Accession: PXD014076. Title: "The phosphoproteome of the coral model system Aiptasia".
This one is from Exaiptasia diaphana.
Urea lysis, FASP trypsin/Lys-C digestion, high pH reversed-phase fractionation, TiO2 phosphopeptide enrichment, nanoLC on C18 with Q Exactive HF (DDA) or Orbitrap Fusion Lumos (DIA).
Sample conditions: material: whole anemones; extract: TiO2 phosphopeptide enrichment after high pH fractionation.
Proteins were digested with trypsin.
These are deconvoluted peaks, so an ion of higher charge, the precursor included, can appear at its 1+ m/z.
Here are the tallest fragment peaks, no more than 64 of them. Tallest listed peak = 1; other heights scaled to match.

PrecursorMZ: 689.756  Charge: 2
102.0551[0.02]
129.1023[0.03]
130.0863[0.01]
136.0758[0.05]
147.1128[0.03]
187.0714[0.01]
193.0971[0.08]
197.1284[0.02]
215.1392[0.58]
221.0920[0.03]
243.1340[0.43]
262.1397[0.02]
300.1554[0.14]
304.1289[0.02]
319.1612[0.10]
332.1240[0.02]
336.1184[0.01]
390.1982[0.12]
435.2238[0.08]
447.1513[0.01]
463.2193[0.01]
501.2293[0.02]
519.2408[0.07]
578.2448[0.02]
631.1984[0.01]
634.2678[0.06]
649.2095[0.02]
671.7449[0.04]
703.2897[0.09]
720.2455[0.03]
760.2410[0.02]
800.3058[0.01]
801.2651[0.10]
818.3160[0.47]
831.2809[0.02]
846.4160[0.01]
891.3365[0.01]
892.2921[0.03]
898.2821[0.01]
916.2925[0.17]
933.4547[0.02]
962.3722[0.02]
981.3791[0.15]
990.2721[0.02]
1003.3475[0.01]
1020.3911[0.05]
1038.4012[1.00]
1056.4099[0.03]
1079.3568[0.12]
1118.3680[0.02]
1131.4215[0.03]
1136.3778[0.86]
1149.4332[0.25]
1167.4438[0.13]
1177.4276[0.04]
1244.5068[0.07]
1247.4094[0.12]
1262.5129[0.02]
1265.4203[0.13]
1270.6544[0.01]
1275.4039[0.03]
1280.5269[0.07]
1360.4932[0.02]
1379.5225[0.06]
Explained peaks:
y1+ 147.1128
y2+ 262.1397
y3+ 319.1612
y4+ 390.1982
y5+ 519.2408
y6+ 634.2678
y7+ 801.2651
y8+ 916.2925
y9+ 1079.3568
y10+ 1136.3778
y11+ 1265.4203
b2+ 243.1340
b3+ 300.1554
b4+ 463.2193
b5+ 578.2448
y1-H2O+ 129.1023
y1-NH3+ 130.0863
y5-H2O+ 501.2293
y7-H3PO4+ 703.2897
y8-H3PO4+ 818.3160
y8-H2O+ 898.2821
y9-H3PO4+ 981.3791
y10-H3PO4+ 1038.4012
y10-H2O+ 1118.3680
y11-H3PO4+ 1167.4438
y11-H2O+ 1247.4094
b8-H3PO4+ 891.3365
b9-H3PO4+ 962.3722
a2+ 215.1392
a4+ 435.2238
int EG 187.0714
int GY-CO 193.0971
int GY 221.0920
int GYD 336.1184
imm. E 102.0551
imm. Y 136.0758
Proposed sequence: LEGYDS[+79.9663]DEAGDK
Conf.: secure, 99%
Mods: phosphorylation on S6 | Elemental formula: C53H80N13O28P | Calculated monoisotopic mass: 1377.4973 Da | Explained intensity: 84% | Neutral mass: 1377.497 Da